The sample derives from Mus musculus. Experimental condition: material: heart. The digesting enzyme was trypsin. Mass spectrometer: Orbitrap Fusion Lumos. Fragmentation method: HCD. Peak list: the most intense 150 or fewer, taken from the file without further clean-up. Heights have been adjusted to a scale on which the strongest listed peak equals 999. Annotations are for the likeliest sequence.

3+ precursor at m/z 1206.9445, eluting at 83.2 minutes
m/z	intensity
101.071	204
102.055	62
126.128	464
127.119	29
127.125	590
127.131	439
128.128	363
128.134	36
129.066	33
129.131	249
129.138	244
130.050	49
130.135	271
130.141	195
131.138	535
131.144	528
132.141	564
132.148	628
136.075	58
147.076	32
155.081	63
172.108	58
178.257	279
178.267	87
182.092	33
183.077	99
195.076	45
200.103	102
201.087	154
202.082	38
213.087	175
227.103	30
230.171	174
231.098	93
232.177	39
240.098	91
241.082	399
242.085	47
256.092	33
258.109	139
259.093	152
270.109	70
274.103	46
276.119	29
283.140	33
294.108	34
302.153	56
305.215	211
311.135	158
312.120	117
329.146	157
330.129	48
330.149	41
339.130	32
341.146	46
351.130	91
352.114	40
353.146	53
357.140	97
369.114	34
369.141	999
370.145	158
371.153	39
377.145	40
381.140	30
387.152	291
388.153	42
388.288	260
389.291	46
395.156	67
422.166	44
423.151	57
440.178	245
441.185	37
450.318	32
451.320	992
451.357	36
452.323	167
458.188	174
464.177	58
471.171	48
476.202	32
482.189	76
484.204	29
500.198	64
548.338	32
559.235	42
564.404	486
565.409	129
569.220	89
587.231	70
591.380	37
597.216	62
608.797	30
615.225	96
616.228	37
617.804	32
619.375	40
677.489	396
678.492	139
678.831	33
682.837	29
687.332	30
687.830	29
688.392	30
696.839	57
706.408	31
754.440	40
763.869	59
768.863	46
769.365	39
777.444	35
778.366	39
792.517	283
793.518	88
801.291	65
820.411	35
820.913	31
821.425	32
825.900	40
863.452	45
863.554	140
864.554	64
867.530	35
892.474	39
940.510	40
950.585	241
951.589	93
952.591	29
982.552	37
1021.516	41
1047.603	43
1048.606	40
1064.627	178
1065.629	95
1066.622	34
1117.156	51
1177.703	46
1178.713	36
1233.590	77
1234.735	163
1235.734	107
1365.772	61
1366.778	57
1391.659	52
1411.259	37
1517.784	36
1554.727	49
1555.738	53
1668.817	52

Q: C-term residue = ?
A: K, lysine.

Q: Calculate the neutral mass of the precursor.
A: 3617.812 Da, calculated as (m/z − 1.00728) × 3.

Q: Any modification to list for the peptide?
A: Reportable modification: yes; a TMTpro tag on K14 and a TMTpro tag on K28.

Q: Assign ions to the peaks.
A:
| m/z | ion |
|---|---|
| 369.14 | b_3-H2O+ |
| 451.32 | y_1+ |
| 132.15 | reporter |
| 127.13 | reporter |
| 132.14 | reporter |
| 131.14 | reporter |
| 131.14 | reporter |
| 564.40 | y_2+ |
| 126.13 | reporter |
| 127.13 | reporter |
| 241.08 | b_2-H2O+ |
| 677.49 | y_3+ |
| 128.13 | reporter |
| 387.15 | b_3+ |
| 792.52 | y_4+ |
| 130.14 | reporter |
| 129.13 | reporter |
| 440.18 | b_4-H2O+ |
| 129.14 | reporter |
| 950.59 | y_6+ |
| 305.22 | intact tag |
| 101.07 | imm Q |
| 130.14 | reporter |
| 1064.63 | y_7+ |
| 213.09 | int PD |
| 458.19 | b_4+ |
| 452.32 | y_1+ M+1 |
| 1234.74 | y_9+ |
| 311.14 | int EQA-H2O |
| 370.15 | b_3-H2O+ M+1 |
| 329.15 | int EQA |
| 201.09 | int AE |
| 259.09 | b_2+ |
| 863.55 | y_5+ |
| 258.11 | int EQ |
| 678.49 | y_3+ M+1 |
| 565.41 | y_2+ M+1 |
| 1235.73 | y_9+ M+1 |
| 200.10 | int QA |
| 183.08 | int AE-H2O |
| 615.23 | int PDGTED |
| 1065.63 | y_7+ M+1 |
| 951.59 | y_6+ M+1 |
| 231.10 | a_2+ |
| 240.10 | int EQ-H2O |
| 569.22 | b_5-H2O+ |
| 793.52 | y_4+ M+1 |
| 587.23 | b_5+ |
| 270.11 | int PDG |
| 864.55 | y_5+ M+1 |
| 500.20 | int PDGTE |
| 102.06 | a_1+ |
| 1365.77 | y_10+ |
| 172.11 | int QA-CO |
| 136.08 | imm Y |
| 1366.78 | y_10+ M+1 |
| 302.15 | int LMG |
| 242.09 | b_2-H2O+ M+1 |
| 274.10 | int DGT |
| 1177.70 | y_8+ |
| 1047.60 | y_7-NH3+ |
| 388.15 | b_3+ M+1 |
| 559.24 | a_5+ |
| 330.15 | int EQA M+1 |
| 754.44 | int K(tmtpro)SAY |
| 1048.61 | y_7-NH3+ M+1 |
| 619.38 | int ADK(tmtpro) |
| 371.15 | int PDGT |
| 202.08 | int NS |
| 441.19 | b_4-H2O+ M+1 |
| 591.38 | int K(tmtpro)SA |
| 616.23 | int PDGTED M+1 |
| 1178.71 | y_8+ M+1 |
| 128.13 | reporter |
| 256.09 | int DGT-H2O |
| 548.34 | int DK(tmtpro) |
| 706.41 | int ADK(tmtpro)S |
| 227.10 | int EP |
| 127.12 | reporter |
| 952.59 | y_6+ M+2 |

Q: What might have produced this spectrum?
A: EEQAEPDGTEDADK(tmtpro)SAYLMGLNSADLLK(tmtpro)
Probability correct: 0.99

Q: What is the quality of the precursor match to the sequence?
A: m/z calculated: 1206.9374. Resulting error: +5.9 ppm.

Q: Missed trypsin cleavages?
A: 1 (after K14).

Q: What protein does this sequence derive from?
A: Myosin-6 (Myh6, Q02566), residues 371 to 398.

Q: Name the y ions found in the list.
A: y1, y2, y3, y4, y5, y6, y7, y8, y9 and y10.